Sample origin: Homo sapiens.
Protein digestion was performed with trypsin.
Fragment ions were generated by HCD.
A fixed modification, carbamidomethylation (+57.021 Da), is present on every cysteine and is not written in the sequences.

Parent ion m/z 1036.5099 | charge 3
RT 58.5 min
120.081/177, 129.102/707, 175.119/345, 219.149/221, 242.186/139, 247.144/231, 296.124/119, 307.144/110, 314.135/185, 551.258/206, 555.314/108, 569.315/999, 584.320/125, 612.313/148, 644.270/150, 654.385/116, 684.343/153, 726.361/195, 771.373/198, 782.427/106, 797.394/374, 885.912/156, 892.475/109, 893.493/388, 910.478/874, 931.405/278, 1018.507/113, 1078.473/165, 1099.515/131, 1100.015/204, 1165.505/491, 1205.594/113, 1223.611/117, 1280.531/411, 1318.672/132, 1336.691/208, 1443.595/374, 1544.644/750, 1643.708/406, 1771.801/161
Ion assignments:
* 120.081 = imm. F
* 175.119 = y1
* 219.149 = a2
* 242.186 = int(LK)
* 247.144 = b2
* 296.124 = int(PDT-H2O)
* 314.135 = int(PDT)
* 555.314 = int(PDTLK)
* 569.315 = y5
* 584.320 = a5
* 612.313 = b5
* 654.385 = int(PDTLKV)
* 684.343 = y6
* 726.361 = b6
* 771.373 = y7
* 782.427 = b14²⁺
* 797.394 = b7
* 892.475 = b8-H2O
* 910.478 = b8
* 931.405 = y8
* 1078.473 = y9
* 1099.515 = y19²⁺
* 1100.015 = y19²⁺+i
* 1165.505 = y10
* 1205.594 = b11-H2O
* 1223.611 = b11
* 1280.531 = y11
* 1318.672 = b12-H2O
* 1336.691 = b12
* 1443.595 = y12
* 1544.644 = y13
* 1643.708 = y14
* 1771.801 = y15
Peptide: VFLDHNALPDTLKVTYDSFCSN(deam)GVTHR 99%
Modifications: deamidation on N22 | Calculated mass: 3106.4818 Da | Precursor mass error: +8.4 ppm | Protein match: Integrin beta-2 (ITGB2, P05107) | Residues: 367-393 | Organism: Homo sapiens | Measured neutral mass: 3106.508 Da | Stretches of unproven order: V1-F2, L3-H5, P9-T11, G23-H26